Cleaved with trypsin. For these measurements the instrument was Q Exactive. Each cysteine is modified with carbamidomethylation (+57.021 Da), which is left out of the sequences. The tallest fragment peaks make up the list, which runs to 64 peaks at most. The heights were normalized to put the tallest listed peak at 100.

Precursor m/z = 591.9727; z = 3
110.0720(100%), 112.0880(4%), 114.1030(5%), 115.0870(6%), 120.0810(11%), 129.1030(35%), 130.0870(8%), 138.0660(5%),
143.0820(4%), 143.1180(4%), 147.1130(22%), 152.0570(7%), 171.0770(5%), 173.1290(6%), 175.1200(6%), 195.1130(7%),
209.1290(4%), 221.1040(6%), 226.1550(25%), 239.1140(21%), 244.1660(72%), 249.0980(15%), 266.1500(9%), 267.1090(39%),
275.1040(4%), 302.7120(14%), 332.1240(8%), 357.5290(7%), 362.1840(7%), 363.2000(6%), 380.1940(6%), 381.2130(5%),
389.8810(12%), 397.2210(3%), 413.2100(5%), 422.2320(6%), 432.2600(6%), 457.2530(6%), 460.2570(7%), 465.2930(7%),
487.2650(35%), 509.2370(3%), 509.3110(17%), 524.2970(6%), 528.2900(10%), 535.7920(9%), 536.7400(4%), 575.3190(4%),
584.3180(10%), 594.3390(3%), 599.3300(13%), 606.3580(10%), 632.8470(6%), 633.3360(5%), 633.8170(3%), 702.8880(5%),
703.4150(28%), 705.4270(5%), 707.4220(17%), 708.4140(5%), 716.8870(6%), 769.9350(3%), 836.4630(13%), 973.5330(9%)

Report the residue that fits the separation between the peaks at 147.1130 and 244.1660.
Between the peaks lies a gap of 97.0530, matching proline (P), for which the residue mass is 97.0528.

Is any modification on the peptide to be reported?
Yes, this peptide has phosphorylation on T8.

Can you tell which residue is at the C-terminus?
K = lysine.

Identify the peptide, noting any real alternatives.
{"HEIEKRPT(ph)PPPPAPK": 0.99}

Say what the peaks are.
- 147.1130: y1
- 244.1660: y2
- 509.3110: y5
- 606.3580: y6
- 703.4150: y7
- 267.1090: b2
- 380.1940: b3
- 509.2370: b4
- 397.2210: b6++
- 129.1030: y1-H2O
- 130.0870: y1-NH3
- 226.1550: y2-H2O
- 769.9350: y14-H3PO4++
- 249.0980: b2-H2O
- 362.1840: b3-H2O
- 487.2650: b8-H3PO4++
- 535.7920: b9-H3PO4++
- 584.3180: b10-H3PO4++
- 632.8470: b11-H3PO4++
- 716.8870: b13-H3PO4++
- 239.1140: a2
- 195.1130: internal PP
- 266.1500: internal PPA
- 460.2570: internal PPPPA
- 110.0720: H immonium
- 112.0880: R-NH3 immonium

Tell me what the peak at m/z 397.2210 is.
At m/z 397.2210 the ion is b6++, which denotes the first 6 residues (HEIEKR), charge 2+.

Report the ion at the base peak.
At m/z 110.0720: H immonium, corresponding to the immonium ion of histidine.

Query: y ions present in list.
y1, y2, y5, y6 and y7.

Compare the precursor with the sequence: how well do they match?
Referenced to the computed m/z of 591.9731, the error is -0.7 ppm.